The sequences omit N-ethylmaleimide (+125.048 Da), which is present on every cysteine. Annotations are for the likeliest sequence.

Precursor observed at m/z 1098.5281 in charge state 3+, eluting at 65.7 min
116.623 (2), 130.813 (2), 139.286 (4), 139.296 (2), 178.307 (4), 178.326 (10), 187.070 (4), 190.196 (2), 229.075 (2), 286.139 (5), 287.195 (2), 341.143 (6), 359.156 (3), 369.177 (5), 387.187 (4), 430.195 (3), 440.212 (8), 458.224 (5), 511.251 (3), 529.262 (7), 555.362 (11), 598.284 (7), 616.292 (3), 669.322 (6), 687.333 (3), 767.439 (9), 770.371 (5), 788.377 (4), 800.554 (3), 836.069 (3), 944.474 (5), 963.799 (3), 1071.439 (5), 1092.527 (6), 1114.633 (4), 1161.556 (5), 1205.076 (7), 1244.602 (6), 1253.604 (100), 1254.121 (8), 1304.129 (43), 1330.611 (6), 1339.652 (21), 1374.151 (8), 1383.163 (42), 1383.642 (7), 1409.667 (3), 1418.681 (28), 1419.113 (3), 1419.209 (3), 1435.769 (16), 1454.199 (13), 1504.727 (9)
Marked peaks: 187.070 b2 | 286.139 b3 | 369.177 b4-H2O | 387.187 b4 | 440.212 b5-H2O | 458.224 b5 | 511.251 b6-H2O | 529.262 b6 | 555.362 y5 | 598.284 b7-H2O | 616.292 b7 | 669.322 b8-H2O | 687.333 b8 | 767.439 y7 | 770.371 b9-H2O | 788.377 b9 | 1092.527 precursor-H2O+++ | 1114.633 y10 | 1161.556 y21++ | 1205.076 y22++ | 1244.602 y23-H2O++ | 1253.604 y23++ | 1304.129 y24++ | 1339.652 y25++ | 1374.151 y26-H2O++ | 1383.163 y26++ | 1409.667 y27-H2O++ | 1418.681 y27++ | 1435.769 y13 | 1454.199 y28++ | 1504.727 y29++
Ranking:
  DAVTAASATPSSTMDVESHPSHTFVPDLAPVR, probability 0.90
Formula: C141H221N39O50S
Intensity explained: 82%
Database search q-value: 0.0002
Taxon: Rhodotorula toruloides
Precursor neutral mass: 3292.562 Da
Residues whose order the peaks leave open: D1-A2, S12-H19, P20-H22, T23-V25, P26-D27, L28-R32

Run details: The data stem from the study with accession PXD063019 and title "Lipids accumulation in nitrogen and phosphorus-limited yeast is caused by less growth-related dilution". Species in the dataset: Yarrowia lipolytica and Rhodotorula toruloides. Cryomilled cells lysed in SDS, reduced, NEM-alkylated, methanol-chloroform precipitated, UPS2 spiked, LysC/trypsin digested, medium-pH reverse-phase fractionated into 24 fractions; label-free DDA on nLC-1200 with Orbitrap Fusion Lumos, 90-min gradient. The sample: strain: IFO0880; material: cells; method: label-free data-dependent acquisition, Orbitrap Fusion Lumos. Digest: trypsin. Peptide fragmentation: HCD.